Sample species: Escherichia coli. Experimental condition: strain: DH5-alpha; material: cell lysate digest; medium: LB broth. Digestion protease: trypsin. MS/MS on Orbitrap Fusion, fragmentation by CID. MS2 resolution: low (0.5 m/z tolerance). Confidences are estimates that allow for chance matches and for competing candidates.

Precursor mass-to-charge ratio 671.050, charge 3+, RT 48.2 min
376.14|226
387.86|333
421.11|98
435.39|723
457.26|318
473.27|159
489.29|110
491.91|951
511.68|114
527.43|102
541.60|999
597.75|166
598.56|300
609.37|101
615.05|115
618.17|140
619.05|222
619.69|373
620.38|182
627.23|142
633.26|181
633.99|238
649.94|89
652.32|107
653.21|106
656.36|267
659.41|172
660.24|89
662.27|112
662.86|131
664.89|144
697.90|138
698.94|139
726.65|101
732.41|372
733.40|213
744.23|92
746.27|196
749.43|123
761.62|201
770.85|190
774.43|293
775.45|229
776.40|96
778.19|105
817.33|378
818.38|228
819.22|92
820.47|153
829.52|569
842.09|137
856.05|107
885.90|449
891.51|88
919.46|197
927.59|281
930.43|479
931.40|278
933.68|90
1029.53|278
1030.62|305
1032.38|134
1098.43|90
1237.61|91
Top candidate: (tmt)-LFGGQHLVIAQQSLDR, probability 0.99
Mods: a TMT 6/10/11-plex tag on the N-terminus | Elemental formula: C87[13C]4H148N25[15N]O25 | Calculated monoisotopic mass: 2010.1213 Da | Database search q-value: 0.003 | Source protein: Probable ketoamine kinase YniA (yniA, P58065) | Location: 267-282 | Organism: Escherichia coli | Observed mass: 2010.128 Da | Order not fixed by the main ion series: L1-Q5, Q12-D15
Peak assignments: {"435.39": "b(6)(2+)", "491.91": "b(7)(2+)", "541.60": "b(8)(2+)", "597.75": "b(9)(2+)", "618.17": "y(5)", "633.26": "b(10)(2+)", "732.41": "b(5)", "733.40": "b(5)+i", "746.27": "y(6)", "761.62": "b(12)(2+) or y(14)(2+)", "817.33": "y(7)", "818.38": "y(7)+i", "919.46": "b(15)(2+)", "930.43": "y(8)", "931.40": "y(8)+i", "1029.53": "y(9)"}